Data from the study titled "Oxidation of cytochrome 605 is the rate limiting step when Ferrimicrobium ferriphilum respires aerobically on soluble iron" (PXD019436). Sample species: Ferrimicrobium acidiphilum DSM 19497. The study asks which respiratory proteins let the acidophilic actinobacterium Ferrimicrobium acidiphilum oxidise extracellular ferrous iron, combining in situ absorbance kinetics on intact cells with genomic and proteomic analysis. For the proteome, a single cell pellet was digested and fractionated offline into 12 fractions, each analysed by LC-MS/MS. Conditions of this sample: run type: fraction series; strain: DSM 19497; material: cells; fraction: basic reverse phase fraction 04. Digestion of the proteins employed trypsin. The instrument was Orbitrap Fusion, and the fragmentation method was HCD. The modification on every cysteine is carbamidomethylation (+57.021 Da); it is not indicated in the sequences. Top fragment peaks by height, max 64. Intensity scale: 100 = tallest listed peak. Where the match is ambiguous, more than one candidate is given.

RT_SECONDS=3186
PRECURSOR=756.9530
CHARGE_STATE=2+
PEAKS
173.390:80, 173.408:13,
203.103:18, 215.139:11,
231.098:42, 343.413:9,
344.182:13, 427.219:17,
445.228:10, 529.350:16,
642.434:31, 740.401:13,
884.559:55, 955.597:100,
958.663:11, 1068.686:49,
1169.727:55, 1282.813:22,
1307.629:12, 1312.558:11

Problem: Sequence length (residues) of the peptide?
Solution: Residues: 13.

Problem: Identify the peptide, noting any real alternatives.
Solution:
1) TELTLAEILQLLR - 0.99

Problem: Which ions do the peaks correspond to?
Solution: 203.10 [a2] | 215.14 [internal-LT] | 231.10 [b2] | 344.18 [b3] | 427.22 [b4-H2O] | 445.23 [b4] | 529.35 [y4] | 642.43 [y5] | 884.56 [y7] | 955.60 [y8] | 1068.69 [y9] | 1169.73 [y10] | 1282.81 [y11]

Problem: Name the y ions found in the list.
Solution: y4, y5, y7, y8, y9, y10 and y11.

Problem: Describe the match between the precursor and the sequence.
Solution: Against the calculated m/z of 756.9534, the error is -0.6 ppm.

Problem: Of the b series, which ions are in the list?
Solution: b2, b3 and b4.

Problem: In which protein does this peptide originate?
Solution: Multifunctional 2-oxoglutarate metabolism enzyme (kgd, A0A0D8FS52), residues 491 to 503.